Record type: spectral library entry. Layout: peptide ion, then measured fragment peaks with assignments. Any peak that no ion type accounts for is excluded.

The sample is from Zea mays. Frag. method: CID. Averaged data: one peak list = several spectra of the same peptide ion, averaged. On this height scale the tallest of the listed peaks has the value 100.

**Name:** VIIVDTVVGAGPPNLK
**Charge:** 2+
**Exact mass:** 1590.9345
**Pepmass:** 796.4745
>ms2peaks
{213.155, 14} "b2"
{326.237, 28} "b3"
{328.179, 8} "int IVD"
{425.304, 11} "b4"
{429.227, 8} "int IVDT"
{471.284, 9} "y4"
{540.330, 12} "b5"
{568.336, 51} "y5"
{623.369, 21} "b6-H2O"
{625.357, 51} "y6"
{641.378, 24} "b6"
{696.394, 23} "y7"
{722.435, 27} "b7-H2O"
{740.444, 17} "b7"
{753.415, 100} "y8"
{839.512, 11} "b8"
{852.483, 92} "y9"
{896.535, 7} "b9"
{951.550, 26} "y10"
{1052.597, 22} "y11"
{1167.621, 32} "y12"
{1266.692, 21} "y13"
{1379.773, 8} "y14"
END
Confidence: very high

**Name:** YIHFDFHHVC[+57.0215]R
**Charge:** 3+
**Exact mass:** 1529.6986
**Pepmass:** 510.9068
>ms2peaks
{249.154, 16} "a2"
{354.667, 18} "y5++"
{414.208, 24} "b3"
{418.851, 58} "y9+++"
{434.210, 27} "y3"
{456.546, 9} "y10+++"
{559.246, 100} "y8++"
{571.269, 83} "y4"
{627.774, 86} "y9++"
{676.300, 16} "b5"
{684.311, 10} "y10++"
{708.324, 29} "y5"
{823.376, 10} "b6"
{855.394, 11} "y6"
{960.421, 14} "b7"
{970.413, 51} "y7"
{1117.491, 16} "y8"
END
Confidence: very high